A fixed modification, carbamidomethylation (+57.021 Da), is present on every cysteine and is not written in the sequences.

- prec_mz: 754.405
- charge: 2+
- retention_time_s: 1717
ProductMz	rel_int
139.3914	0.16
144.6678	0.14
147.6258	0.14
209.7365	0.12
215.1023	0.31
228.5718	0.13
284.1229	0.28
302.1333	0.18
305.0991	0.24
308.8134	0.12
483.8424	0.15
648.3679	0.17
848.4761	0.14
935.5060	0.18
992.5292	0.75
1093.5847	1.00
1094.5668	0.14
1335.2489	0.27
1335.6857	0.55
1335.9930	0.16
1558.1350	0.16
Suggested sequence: VDSLTGSTVTVTTAR
Assignment confidence: firm, 99%
Elemental formula: C62H110N18O25 | Bonds covered: 7 of 14 | Source protein: DUF6314 domain-containing protein (SMACR_01467, A0A8S8ZS00) | Protein's organism: Sordaria macrospora | Measured neutral mass: 1506.795 Da | Residues the ladder does not order: V1-D2, T8-V9, T10-R15
Annotated peaks: 215.1023 = b2; 284.1229 = b3-H2O; 302.1333 = b3; 648.3679 = y6; 848.4761 = y8; 935.5060 = y9; 992.5292 = y10; 1093.5847 = y11

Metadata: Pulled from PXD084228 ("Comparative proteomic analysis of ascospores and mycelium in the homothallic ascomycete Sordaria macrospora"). The sample is from Sordaria macrospora. The study compares the proteomes of wild-type Sordaria macrospora sexual spores (ascospores) and vegetative mycelium to understand spore stress resistance. Three biological replicates per stage were analysed by label-free quantitative LC-MS after gel fractionation of each sample. Recorded for this sample: genotype: wild type; medium: SWG medium. Cleavage enzyme: trypsin. The mass spectrometer used was Q Exactive HF, with HCD as the fragmentation method.